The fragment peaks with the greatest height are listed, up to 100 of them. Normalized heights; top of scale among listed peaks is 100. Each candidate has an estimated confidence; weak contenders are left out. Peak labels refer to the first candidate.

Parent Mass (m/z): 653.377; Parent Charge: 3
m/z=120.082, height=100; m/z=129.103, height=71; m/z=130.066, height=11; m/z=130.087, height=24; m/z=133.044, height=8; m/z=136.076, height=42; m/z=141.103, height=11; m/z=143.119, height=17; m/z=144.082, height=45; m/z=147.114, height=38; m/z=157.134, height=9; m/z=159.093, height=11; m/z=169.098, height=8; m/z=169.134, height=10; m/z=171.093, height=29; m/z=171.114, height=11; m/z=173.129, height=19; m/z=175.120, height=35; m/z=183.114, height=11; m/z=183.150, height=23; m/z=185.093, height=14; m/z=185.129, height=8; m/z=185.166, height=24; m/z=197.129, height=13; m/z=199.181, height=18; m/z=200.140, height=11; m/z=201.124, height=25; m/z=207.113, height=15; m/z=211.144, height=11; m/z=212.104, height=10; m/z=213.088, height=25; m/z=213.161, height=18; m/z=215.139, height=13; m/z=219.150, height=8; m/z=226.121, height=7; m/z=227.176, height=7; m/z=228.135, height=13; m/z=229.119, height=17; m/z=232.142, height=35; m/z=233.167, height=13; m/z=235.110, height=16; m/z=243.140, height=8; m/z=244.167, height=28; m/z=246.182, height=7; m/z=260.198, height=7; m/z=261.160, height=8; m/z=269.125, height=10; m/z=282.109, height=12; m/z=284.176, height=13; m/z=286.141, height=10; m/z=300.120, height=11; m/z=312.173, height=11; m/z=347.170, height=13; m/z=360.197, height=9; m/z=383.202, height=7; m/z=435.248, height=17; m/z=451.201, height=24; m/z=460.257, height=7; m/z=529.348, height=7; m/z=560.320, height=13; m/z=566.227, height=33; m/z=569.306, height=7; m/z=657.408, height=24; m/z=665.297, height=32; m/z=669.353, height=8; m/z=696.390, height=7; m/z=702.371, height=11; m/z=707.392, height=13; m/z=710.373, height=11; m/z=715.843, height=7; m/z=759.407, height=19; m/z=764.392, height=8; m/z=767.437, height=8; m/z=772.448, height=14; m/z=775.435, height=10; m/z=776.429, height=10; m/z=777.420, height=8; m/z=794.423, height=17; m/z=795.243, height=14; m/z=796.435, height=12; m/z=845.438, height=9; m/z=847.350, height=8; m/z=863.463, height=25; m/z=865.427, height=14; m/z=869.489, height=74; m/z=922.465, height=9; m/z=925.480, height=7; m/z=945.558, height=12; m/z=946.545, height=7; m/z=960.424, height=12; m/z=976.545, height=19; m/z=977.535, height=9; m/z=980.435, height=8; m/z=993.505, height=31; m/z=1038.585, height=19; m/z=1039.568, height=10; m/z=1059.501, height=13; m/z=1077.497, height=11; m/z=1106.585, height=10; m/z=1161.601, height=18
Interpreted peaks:
- 175.120: y1 +R
- 529.348: y5
- 657.408: y6 +Q
- 869.489: y8 +PD
- 435.248: y8++
- 201.124: b2 +SI
- 764.392: b7
- 863.463: b8 +V
- 976.545: b9 +L
- 183.114: b2-H2O
- 228.135: b4-H2O++
- 173.129: a2
- 120.082: imm. F
Peptide: SISK(+57.02)SFGVLIPDQGIALR (doubtful)
Observed mass: 1957.109 Da

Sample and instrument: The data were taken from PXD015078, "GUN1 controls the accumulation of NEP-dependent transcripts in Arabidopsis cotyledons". The sample is from Arabidopsis thaliana. Sample details: strain: Col-0; genotype: wild type; material: seedlings (cotyledons); treatment: none (no lincomycin); time: 6 days after sowing; extract: soluble protein fraction. Digestion: trypsin. Acquisition was done on Q Exactive.